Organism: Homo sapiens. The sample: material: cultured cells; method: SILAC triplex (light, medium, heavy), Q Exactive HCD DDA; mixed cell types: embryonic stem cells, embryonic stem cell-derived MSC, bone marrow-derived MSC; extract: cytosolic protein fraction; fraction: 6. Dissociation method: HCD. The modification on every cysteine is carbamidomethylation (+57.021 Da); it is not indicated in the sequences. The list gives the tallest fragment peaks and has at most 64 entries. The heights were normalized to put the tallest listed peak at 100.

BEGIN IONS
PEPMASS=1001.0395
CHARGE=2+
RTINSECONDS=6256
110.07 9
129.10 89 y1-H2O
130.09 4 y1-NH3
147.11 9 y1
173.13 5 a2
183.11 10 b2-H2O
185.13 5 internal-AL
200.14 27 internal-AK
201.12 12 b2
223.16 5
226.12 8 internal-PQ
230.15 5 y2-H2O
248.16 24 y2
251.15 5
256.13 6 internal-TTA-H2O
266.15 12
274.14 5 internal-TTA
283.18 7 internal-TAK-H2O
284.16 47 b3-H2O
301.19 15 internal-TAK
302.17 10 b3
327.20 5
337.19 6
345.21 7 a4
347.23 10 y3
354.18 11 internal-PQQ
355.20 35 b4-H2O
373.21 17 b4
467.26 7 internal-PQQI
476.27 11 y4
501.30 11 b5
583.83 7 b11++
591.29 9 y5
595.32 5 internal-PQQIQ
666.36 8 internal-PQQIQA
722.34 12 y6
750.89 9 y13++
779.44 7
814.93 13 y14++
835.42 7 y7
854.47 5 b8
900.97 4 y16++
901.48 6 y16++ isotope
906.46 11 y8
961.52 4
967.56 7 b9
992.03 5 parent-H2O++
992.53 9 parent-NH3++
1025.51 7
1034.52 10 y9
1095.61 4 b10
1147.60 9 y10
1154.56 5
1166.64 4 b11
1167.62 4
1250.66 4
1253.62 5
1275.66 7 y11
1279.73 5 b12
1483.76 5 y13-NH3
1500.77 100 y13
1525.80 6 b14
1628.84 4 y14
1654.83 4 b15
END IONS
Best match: VTTAKPQQIQALMDEVTK [99%]
Elemental formula: C86H149N23O29S
Observed mass: 2000.064 Da
Residues whose order the peaks leave open: V1-T2, P6-Q7